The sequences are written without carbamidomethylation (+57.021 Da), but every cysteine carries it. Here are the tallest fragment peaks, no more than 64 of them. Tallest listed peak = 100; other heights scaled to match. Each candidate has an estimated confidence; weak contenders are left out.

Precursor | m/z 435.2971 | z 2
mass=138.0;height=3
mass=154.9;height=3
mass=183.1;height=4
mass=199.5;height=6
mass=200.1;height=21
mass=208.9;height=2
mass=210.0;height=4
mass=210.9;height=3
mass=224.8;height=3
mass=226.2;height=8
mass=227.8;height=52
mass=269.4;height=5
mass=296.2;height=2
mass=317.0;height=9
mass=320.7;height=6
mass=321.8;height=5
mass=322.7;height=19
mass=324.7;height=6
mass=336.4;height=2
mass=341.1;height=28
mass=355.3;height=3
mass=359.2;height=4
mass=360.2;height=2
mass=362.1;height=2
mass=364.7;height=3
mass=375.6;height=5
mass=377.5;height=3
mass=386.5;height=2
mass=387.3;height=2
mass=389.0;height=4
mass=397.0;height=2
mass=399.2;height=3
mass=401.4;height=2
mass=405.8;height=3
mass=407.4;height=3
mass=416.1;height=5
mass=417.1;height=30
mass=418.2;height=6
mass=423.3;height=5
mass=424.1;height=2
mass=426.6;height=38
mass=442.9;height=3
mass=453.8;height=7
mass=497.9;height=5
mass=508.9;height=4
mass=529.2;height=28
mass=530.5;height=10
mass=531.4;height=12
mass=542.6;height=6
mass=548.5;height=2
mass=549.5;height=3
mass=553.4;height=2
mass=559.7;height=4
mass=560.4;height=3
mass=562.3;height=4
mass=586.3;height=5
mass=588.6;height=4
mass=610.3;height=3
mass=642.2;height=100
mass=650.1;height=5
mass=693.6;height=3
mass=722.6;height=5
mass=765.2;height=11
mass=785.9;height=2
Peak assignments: 317.0: y3 +GIK, 416.1: y4 +V, 529.2: y5 +L, 642.2: y6 +I, 227.8: b2 +NL, 341.1: b3 +I, 610.3: b6 +LVG, 210.0: b2-H2O, 200.1: a2, 426.6: p-H2O(2+)
Match: NLILVGIK, probability 90%
PTMs: none | Chemical formula: C41H76N10O10 | Calculated monoisotopic mass: 868.5746 Da | Precursor mass error: +5.8 ppm | Explained intensity: 52% | Bond coverage: 5 of 7 | From protein: Bifunctional protein PyrR (pyrR, A0A2T5IL20) | Protein positions: 33-40 | Precursor neutral mass: 868.580 Da | Residues whose order the peaks leave open: N1-L2, I7-K8

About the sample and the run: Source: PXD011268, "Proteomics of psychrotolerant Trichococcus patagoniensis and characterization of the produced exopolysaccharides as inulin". The sample originates from Trichococcus patagoniensis. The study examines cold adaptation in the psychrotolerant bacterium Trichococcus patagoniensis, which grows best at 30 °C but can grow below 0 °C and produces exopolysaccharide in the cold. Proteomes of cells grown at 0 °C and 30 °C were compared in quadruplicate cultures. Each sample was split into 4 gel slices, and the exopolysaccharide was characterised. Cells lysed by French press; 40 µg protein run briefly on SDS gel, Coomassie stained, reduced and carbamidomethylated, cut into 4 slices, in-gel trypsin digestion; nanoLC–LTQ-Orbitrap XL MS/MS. Sample conditions: strain: DSM 18806T; material: cells; treatment: growth at 0 °C; extract: French press lysate, in-gel tryptic digest; fraction: gel slice d. The digesting enzyme was trypsin. Fragmentation method: CID. Low-resolution MS/MS; allow 0.5 m/z on fragment masses.